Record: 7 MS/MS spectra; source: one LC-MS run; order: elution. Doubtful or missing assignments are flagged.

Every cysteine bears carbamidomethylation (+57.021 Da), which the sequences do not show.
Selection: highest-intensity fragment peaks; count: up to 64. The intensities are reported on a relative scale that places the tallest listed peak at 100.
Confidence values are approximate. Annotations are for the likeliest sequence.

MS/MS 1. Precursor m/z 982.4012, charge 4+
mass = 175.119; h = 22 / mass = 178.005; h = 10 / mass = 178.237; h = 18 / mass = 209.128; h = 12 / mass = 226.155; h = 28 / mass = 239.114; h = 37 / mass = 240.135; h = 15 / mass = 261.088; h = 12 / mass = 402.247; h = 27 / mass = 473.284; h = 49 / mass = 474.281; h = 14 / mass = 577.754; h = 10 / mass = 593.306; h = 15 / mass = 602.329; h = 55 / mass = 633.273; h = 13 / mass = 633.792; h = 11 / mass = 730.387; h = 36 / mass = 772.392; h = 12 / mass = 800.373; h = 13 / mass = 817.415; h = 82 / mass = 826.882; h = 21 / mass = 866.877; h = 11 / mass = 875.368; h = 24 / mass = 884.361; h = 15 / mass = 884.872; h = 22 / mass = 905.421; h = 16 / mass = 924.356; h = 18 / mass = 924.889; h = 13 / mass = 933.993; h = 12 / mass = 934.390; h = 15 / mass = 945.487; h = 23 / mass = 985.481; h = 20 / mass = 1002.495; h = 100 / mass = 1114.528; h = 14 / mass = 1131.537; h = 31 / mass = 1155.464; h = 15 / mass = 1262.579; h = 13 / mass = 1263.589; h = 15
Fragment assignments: y10 at 1002.495, y8 at 817.415, y6 at 602.329, y5 at 473.284, y7 at 730.387, y11 at 1131.537, b2 at 226.155, y4 at 402.247, y9 at 945.487, y1 at 175.119, y10-NH3 at 985.481, b10 at 1155.464, y12 13C at 1263.589, y11-NH3 at 1114.528, y12 at 1262.579, int(EM) at 261.088, b7 at 772.392, b2-NH3 at 209.128
Putative peptide: KPESSKDS(+79.97)SEDES(+79.97)GPEEKQTAEEMEGQSQEAGGLR (10%); alternatively KPESSKDSS(+79.97)EDES(+79.97)GPEEKQTAEEMEGQSQEAGGLR (10%); alternatively KPES(+79.97)SKDSSEDES(+79.97)GPEEKQTAEEMEGQSQEAGGLR (10%); alternatively KPESSKDS(+79.97)S(+79.97)EDESGPEEKQTAEEMEGQSQEAGGLR (5%); alternatively none of these (65%)
Precursor neutral mass: 3925.576 Da

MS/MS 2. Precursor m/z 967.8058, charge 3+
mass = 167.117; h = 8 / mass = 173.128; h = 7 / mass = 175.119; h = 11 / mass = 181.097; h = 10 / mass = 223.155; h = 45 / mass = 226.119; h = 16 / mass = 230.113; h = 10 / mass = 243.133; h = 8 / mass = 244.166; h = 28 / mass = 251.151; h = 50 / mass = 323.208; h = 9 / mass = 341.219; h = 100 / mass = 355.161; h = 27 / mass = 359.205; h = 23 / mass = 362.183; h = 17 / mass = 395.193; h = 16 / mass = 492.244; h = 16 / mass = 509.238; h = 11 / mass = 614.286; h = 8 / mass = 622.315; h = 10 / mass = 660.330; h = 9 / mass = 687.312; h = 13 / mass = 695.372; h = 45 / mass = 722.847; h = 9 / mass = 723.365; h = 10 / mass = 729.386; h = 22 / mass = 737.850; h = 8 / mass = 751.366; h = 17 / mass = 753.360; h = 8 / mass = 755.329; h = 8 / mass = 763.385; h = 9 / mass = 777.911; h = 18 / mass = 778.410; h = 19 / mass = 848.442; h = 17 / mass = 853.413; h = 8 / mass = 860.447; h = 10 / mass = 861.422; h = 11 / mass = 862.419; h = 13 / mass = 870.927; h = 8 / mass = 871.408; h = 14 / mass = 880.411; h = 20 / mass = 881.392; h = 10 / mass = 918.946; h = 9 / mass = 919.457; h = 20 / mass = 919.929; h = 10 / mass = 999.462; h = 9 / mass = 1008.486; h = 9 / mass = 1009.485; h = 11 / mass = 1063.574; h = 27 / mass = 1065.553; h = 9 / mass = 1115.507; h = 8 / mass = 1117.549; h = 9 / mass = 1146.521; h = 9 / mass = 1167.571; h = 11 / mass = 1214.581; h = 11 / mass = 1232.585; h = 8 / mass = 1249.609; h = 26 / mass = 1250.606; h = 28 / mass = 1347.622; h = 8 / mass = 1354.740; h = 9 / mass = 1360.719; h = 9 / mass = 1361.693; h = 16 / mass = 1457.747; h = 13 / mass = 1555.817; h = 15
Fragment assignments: y3 at 341.219, b2 at 251.151, y6 at 695.372, a2 at 223.155, b11-H3PO4 13C at 1250.606, y2 at 244.166, int(PQE) at 355.161, y10 at 1063.574, b11-H3PO4 at 1249.609, y14^2 at 729.386, b7 at 880.411, b17-H3PO4^2 at 919.457, y15^2 13C at 778.410, y15^2 at 777.911, b3-H2O at 362.183, b6 at 751.366, int(PPPAE) at 492.244, int(PPAE) at 395.193, int(PQ) at 226.119, y14 at 1457.747, b8 13C at 1009.485, b22-H3PO4^2 at 1167.571, b4 at 509.238, b16^2 at 919.929, b5 at 622.315, a6 at 723.365, b8 at 1008.486, y3-H2O at 323.208, y13 at 1360.719, int(LE) at 243.133, b16-H3PO4^2 at 870.927
Putative peptide: HLEELEEKSAT(+79.97)PPPAEPASLPQEPPK (60%); alternatively HLEELEEKS(+79.97)ATPPPAEPASLPQEPPK (35%)
Source protein: Ras GTPase-activating protein-binding protein 2 (G3bp2, P97379)
Precursor neutral mass: 2900.396 Da

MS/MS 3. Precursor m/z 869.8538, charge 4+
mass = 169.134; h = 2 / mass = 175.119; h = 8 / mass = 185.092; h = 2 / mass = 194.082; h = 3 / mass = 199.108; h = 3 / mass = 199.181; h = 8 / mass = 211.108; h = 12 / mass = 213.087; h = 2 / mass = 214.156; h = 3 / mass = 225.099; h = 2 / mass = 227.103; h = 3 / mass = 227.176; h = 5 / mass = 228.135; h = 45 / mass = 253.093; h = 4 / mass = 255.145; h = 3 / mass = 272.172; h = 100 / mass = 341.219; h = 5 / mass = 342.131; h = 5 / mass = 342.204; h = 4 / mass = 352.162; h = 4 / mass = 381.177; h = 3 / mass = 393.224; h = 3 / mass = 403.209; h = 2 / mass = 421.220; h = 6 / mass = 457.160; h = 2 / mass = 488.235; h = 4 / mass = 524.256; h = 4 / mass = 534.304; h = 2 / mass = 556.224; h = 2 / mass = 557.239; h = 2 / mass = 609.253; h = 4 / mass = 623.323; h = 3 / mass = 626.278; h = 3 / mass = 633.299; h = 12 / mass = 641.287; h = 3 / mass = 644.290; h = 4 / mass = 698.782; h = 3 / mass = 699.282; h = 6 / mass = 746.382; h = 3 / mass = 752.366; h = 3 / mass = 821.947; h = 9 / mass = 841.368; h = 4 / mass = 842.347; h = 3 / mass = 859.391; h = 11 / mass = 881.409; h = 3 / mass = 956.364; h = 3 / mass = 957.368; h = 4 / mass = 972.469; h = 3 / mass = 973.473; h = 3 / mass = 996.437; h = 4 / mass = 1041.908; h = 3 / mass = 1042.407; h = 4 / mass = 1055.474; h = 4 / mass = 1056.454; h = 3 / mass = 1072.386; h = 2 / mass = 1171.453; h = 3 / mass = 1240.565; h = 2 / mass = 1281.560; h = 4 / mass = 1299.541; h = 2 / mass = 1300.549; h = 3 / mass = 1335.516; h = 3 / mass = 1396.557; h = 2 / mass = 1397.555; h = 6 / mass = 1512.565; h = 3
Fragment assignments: y2 at 272.172, b2 at 228.135, b2-NH3 at 211.108, y1 at 175.119, int(DPE) at 342.131, b3 at 341.219, y4 at 524.256, int(VHD) at 352.162, int(HD) at 253.093, y8 at 996.437, y7 at 881.409, int(PE) at 227.103, y6 at 752.366, y5 at 623.323, y2-NH3 at 255.145, int(PE-CO) at 199.108, int(PD-CO) at 185.092, int(PD) at 213.087, int(HD-CO) at 225.099
Putative peptide: VQIPVS(+79.97)HPDPEPVS(+79.97)DNEDDSYDEEVHDPR (35%); alternatively VQIPVS(+79.97)HPDPEPVSDNEDDS(+79.97)YDEEVHDPR (30%); alternatively VQIPVSHPDPEPVS(+79.97)DNEDDS(+79.97)YDEEVHDPR (10%); alternatively VQIPVSHPDPEPVS(+79.97)DNEDDSY(+79.97)DEEVHDPR (5%); alternatively none of these (20%)
Precursor neutral mass: 3475.386 Da

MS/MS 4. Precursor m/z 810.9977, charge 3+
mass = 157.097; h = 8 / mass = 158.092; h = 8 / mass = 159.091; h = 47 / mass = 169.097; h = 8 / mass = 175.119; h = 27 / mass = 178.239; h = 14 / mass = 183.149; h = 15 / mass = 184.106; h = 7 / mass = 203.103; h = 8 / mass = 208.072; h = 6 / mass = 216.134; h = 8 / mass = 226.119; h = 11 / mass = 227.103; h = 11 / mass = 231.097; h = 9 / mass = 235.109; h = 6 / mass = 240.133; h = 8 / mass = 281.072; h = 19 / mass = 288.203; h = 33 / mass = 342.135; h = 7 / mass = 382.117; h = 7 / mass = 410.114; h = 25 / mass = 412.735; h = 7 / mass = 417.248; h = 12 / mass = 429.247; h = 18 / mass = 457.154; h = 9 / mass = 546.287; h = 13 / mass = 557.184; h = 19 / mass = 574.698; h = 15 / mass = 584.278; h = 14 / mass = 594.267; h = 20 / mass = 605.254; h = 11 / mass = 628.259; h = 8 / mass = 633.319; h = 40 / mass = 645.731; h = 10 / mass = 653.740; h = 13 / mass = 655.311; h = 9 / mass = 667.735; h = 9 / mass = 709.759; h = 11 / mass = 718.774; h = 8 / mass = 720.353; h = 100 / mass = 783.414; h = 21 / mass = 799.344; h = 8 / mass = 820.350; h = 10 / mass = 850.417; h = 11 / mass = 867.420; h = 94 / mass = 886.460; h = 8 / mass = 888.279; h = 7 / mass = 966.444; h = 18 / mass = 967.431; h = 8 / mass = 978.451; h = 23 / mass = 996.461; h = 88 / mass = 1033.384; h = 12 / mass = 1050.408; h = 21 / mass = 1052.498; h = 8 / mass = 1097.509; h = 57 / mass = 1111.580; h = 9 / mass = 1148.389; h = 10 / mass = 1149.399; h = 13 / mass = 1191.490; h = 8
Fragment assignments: y6 at 720.353, y7 at 867.420, y8 at 996.461, y9 at 1097.509, imm W at 159.091, y5 at 633.319, y2 at 288.203, y1 at 175.119, y8-H2O at 978.451, b10-H3PO4 at 1050.408, b6-H3PO4 at 594.267, b10^2 at 574.698, b10 13C at 1149.399, y4 at 546.287, y3 at 417.248, int(PE) at 227.103, b10 at 1148.389, b8-H3PO4 at 820.350, int(TE) at 231.097, b11^2 at 667.735, int(PEDD) at 457.154, int(TE-CO) at 203.103, y1-NH3 at 158.092, int(FS) at 235.109
Putative peptide: SDKGHS(+79.97)PEDDWTEFSSEEIR (80%); alternatively S(+79.97)DKGHSPEDDWTEFSSEEIR (20%)
Source protein: 480-kDa ankyrinG (Ank3, W6PPR4)
Precursor neutral mass: 2429.971 Da

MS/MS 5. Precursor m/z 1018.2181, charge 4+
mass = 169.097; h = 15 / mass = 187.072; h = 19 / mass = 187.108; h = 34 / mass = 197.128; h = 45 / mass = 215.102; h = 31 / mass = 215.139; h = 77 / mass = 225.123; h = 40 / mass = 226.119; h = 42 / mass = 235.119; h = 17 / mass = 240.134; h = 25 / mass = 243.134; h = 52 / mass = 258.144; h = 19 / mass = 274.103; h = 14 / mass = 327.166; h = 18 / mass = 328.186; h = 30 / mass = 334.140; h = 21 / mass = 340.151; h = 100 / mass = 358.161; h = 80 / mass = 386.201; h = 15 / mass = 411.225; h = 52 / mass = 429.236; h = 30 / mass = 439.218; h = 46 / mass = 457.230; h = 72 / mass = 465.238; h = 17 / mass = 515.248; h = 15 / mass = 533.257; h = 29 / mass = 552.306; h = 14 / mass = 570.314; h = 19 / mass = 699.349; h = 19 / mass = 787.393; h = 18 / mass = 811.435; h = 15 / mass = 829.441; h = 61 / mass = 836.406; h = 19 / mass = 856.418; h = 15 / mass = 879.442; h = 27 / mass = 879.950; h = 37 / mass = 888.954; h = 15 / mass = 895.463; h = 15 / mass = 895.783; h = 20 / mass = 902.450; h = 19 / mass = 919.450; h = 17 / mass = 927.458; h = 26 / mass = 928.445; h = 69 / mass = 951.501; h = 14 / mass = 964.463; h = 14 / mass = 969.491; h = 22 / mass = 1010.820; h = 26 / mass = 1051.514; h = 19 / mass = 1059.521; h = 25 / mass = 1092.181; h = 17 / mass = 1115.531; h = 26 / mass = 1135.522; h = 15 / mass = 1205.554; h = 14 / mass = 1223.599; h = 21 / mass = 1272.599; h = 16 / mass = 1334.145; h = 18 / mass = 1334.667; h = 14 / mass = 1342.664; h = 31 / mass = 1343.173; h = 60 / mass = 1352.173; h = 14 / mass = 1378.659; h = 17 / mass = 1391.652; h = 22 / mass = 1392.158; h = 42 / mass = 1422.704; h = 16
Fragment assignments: b3-H2O at 340.151, b3 at 358.161, a2 at 215.139, b4 at 457.230, y17-H3PO4^2 at 928.445, y7 at 829.441, b2 at 243.134, b4-H2O at 439.218, int(PQ) at 226.119, y27-H3PO4^2 13C at 1392.158, b2-H2O at 225.123, int(DV-CO) at 187.108, int(DV) at 215.102, int(IDV) at 328.186, a4 at 429.236, y4 at 533.257, int(APA) at 240.134, y27-H3PO4^2 at 1391.652, int(EFG) at 334.140, int(GE) at 187.072, y2-NH3 at 258.144, b5 at 570.314, int(SAPA) at 327.166, y7-H2O at 811.435, int(AP) at 169.097, y4-H2O at 515.248, y3-H2O at 386.201, int(GES) at 274.103, b5-H2O at 552.306
Putative peptide: EIDVLEFGESAPAASKENSAAPS(+79.97)PGRPQSAS(+79.97)PAKEEQK (45%); alternatively EIDVLEFGESAPAASKENSAAPSPGRPQS(+79.97)AS(+79.97)PAKEEQK (35%); alternatively none of these (20%)
Precursor neutral mass: 4068.843 Da

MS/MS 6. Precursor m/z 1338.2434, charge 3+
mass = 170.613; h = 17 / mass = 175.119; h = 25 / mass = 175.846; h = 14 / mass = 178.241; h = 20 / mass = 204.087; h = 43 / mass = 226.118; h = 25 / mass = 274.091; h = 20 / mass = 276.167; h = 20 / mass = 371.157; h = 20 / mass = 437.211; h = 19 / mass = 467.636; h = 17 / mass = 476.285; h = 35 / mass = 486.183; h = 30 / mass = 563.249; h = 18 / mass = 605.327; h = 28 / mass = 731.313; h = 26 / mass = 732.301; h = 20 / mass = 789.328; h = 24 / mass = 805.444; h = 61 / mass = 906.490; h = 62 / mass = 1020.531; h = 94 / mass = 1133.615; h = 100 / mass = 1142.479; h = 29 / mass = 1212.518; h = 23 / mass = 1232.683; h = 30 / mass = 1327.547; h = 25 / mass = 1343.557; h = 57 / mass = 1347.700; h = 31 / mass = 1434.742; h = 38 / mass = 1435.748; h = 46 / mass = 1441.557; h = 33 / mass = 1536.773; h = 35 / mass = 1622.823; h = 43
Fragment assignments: y10 at 1133.615, y9 at 1020.531, y8 at 906.490, y7 at 805.444, b13-H3PO4 at 1343.557, y13 13C at 1435.748, y15 at 1622.823, y13 at 1434.742, y4 at 476.285, y12 at 1347.700, int(PSADD) at 486.183, y11 at 1232.683, b11-H3PO4 at 1142.479, y5 at 605.327, b7-H3PO4 at 731.313, int(PQ) at 226.118, y1 at 175.119, int(PSAD) at 371.157, y2 at 276.167
Putative peptide: KS(+79.97)MSEDAGPQESNPSADDFTSESTSDVLNTSLETVTR (35%); alternatively KSMS(+79.97)EDAGPQESNPSADDFTSESTSDVLNTSLETVTR (35%); alternatively KSMSEDAGPQES(+79.97)NPSADDFTSESTSDVLNTSLETVTR (15%); alternatively none of these (15%)
Precursor neutral mass: 4011.708 Da

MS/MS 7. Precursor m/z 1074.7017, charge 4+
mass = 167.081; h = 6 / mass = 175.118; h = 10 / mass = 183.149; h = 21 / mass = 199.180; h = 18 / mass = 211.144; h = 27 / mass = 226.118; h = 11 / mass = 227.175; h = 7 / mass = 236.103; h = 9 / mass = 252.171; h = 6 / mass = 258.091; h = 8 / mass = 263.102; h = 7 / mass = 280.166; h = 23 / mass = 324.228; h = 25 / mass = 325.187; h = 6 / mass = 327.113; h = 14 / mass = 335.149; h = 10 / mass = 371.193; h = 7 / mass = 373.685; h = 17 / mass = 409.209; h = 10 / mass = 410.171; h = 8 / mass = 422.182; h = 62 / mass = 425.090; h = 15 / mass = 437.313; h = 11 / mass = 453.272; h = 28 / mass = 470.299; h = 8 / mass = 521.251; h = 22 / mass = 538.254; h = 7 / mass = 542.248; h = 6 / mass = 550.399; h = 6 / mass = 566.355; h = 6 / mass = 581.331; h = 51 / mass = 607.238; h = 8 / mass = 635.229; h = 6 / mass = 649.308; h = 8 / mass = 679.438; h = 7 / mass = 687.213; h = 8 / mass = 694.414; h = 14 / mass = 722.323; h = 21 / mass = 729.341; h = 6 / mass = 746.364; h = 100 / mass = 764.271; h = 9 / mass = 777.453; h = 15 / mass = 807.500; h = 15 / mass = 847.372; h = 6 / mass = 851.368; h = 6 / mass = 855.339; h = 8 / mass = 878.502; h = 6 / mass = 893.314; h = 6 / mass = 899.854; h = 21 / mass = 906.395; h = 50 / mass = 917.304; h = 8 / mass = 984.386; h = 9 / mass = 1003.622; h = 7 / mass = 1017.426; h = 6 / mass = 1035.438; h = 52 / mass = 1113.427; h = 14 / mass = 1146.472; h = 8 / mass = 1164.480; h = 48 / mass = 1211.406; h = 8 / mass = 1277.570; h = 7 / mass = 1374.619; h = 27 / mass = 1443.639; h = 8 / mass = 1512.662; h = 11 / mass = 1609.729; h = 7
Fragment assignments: y6 at 746.364, y3 at 422.182, y8 at 1035.438, int(PLLEQ) at 581.331, y7 at 906.395, y9 at 1164.480, int(PLLE) at 453.272, y11 at 1374.619, int(IP) at 211.144, b3 at 324.228, y4 at 521.251, y14^2 at 899.854, y12-H3PO4^2 at 722.323, int(IP-CO) at 183.149, a2 at 199.180, y6^2 at 373.685, b7 at 807.500, int(PCS(+79.97)) at 425.090, int(QP) at 226.118, b4 at 437.313, y2 at 335.149, y1 at 175.118, int(PCS(+79.97)PLE) at 764.271, y5 at 649.308, int(FFD) at 410.171, y12-H3PO4 at 1443.639, int(PC) at 258.091, y9-H2O at 1146.472, y10 at 1277.570, b9 at 1003.622, b2 at 227.175, int(LEQ) at 371.193, int(FD) at 263.102, b6 at 679.438, y8-H2O at 1017.426, int(PVTED) at 542.248, int(QPV) at 325.187, y6-NH3 at 729.341, b5 at 550.399, int(PCS(+79.97)PL) at 635.229
Putative peptide: LIPLLEQPVTEDDS(+79.97)EEEFFDAPCS(+79.97)PLEECPQVSCR (70%); alternatively LIPLLEQPVT(+79.97)EDDSEEEFFDAPCS(+79.97)PLEECPQVSCR (30%)
Source protein: Intermembrane lipid transfer protein VPS13A (Vps13a, Q5H8C4)
Precursor neutral mass: 4294.778 Da

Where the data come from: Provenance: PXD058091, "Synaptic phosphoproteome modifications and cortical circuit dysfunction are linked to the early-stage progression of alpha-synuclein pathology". Sample from Mus musculus. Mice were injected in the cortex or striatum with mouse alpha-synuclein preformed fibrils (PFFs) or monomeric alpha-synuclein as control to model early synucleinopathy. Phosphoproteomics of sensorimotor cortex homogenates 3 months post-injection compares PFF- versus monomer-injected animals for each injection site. enzyme=trypsin. Instrument: Orbitrap Fusion Lumos (fragmentation by HCD).